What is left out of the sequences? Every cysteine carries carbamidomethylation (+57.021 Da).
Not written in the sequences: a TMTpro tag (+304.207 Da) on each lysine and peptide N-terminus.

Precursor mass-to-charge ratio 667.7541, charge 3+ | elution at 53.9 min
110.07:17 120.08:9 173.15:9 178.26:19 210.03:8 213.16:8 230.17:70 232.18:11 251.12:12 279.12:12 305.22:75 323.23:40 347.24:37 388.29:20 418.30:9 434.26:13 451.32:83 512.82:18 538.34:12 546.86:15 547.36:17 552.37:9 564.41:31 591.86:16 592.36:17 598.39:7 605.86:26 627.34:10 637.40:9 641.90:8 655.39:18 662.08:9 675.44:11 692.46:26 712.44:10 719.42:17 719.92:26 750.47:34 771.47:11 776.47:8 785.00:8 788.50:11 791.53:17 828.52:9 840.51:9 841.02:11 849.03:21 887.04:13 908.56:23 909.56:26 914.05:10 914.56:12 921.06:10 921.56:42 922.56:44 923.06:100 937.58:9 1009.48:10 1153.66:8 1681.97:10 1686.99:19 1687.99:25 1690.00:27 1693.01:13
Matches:
#1 EKGTWVQLK 90%
PTMs: only the fixed ones; Monoisotopic mass: 2000.2240 Da; Mass error: +8.2 ppm; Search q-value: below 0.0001; From protein: Large ribosomal subunit protein eL21 (Rpl21, O09167); Protein's organism: Mus musculus; Order not fixed by the main ion series: K2-T4
Peak assignments:
intact tag	305.22
b1	434.26
y1	451.32
b4²⁺	512.82
y2	564.41
b5²⁺	605.86
b6²⁺	655.39
y3-NH3	675.44
y3	692.46
b7²⁺	719.42
b7²⁺ iso1	719.92
y4	791.53

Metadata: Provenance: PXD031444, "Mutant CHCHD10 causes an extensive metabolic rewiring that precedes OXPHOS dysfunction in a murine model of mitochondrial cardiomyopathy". This one is from Mus musculus. Conditions of this sample: material: heart. Proteins were cut into peptides with trypsin. The fragmentation method was HCD, and the measurements were made on Orbitrap Fusion Lumos.